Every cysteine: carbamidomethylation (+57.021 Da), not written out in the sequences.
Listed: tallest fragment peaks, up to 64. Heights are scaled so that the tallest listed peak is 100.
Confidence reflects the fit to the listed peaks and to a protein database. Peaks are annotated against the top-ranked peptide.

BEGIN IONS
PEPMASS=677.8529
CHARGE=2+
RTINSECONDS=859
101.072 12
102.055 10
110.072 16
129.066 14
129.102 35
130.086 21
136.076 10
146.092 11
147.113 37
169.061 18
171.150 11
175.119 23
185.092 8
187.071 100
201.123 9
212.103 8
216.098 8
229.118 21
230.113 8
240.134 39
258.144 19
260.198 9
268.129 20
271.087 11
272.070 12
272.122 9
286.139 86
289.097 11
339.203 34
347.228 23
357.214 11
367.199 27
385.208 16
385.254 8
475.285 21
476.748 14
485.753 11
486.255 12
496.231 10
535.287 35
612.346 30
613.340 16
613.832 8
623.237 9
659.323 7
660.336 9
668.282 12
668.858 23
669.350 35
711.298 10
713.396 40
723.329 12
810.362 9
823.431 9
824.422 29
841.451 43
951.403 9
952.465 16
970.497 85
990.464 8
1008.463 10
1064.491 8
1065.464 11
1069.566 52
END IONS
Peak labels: {"imm. Q": 101.072, "a1+": 102.055, "imm. H": 110.072, "y1-H2O+": 129.102, "y1-NH3+": 130.086, "y1+": 147.113, "b2-H2O+": 169.061, "b2+": 187.071, "SL internal": 201.123, "QT-H2O internal": 212.103, "QS internal": 216.098, "VE internal": 229.118, "QT internal": 230.113, "a3+": 258.144, "y2+": 260.198, "b3-H2O+": 268.129, "b3+": 286.139, "y3+": 347.228, "a4+": 357.214, "b4-H2O+": 367.199, "b4+": 385.208, "y4+": 475.285, "y8-H2O++": 476.748, "y8++": 485.753, "y8++ M+1": 486.255, "y9++": 535.287, "y5+": 612.346, "y6+": 713.396, "y7-NH3+": 824.422, "y7+": 841.451, "y8+": 970.497, "b9-H2O+": 990.464, "b9+": 1008.463, "y9+": 1069.566}
Proposed sequence: EGVVEQTHQSLK (0.99)
Formula: C57H95N17O21 | Calculated mass: 1353.6888 Da | Precursor mass error: +1.8 ppm | Intensity explained: 69% | Backbone bonds with an ion: 10 of 11 | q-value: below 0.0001 | Neutral mass: 1353.691 Da | Residues the ladder does not order: E1-G2

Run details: enzyme=trypsin. MS2 fragmentation method: HCD.